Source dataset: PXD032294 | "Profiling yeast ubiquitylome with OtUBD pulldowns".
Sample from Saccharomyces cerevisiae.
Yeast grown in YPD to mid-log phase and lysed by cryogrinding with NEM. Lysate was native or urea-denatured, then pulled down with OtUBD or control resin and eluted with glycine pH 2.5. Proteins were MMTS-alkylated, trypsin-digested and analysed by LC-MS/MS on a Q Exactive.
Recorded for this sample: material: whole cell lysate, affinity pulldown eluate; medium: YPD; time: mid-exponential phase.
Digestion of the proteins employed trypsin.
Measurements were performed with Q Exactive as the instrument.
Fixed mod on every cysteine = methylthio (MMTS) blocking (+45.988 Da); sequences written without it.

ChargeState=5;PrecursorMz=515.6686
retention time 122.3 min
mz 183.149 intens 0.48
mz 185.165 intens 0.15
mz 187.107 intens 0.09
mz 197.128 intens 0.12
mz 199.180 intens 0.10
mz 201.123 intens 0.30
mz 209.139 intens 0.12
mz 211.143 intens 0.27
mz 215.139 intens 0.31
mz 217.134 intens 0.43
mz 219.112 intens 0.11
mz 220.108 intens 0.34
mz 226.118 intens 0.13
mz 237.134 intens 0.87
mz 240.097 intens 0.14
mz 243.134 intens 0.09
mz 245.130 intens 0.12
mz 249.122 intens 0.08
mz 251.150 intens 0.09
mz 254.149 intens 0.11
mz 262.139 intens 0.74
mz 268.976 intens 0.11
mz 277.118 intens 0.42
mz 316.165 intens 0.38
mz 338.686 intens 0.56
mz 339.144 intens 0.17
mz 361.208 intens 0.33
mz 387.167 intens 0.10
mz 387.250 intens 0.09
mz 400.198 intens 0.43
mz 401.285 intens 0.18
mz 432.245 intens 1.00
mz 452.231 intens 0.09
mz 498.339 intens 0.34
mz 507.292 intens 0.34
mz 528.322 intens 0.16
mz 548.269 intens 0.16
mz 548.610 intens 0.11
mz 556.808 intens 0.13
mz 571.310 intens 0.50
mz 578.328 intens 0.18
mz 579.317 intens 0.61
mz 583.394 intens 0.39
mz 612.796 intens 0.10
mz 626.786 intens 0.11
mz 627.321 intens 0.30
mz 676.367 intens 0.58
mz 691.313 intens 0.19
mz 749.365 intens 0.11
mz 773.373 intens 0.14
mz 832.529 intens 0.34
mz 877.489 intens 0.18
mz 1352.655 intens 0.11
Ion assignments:
262.139: y2 +DK
361.208: y3 +V
432.245: y4 +A
579.317: y5 +F
676.367: y6 +P
338.686: y6^2
237.134: b2 +VH
400.198: b3 +Y
627.321: b5 +LN
626.786: b10^2
209.139: a2
316.165: PFA internal
Proposed peptide: VHYLNPDHEFVHTPLVPFAVDK - 90%
Modifications: none
Elemental formula: C122H176N30O32
Precursor error: -0.0 ppm
Share of listed intensity explained: 43%
Bond coverage: 9 of 21
From protein: Phosphoribomutase (PRM15, Q03262)
Residues the ladder does not order: V1-H2, L4-N5, P6-F10, V11-V16, D21-K22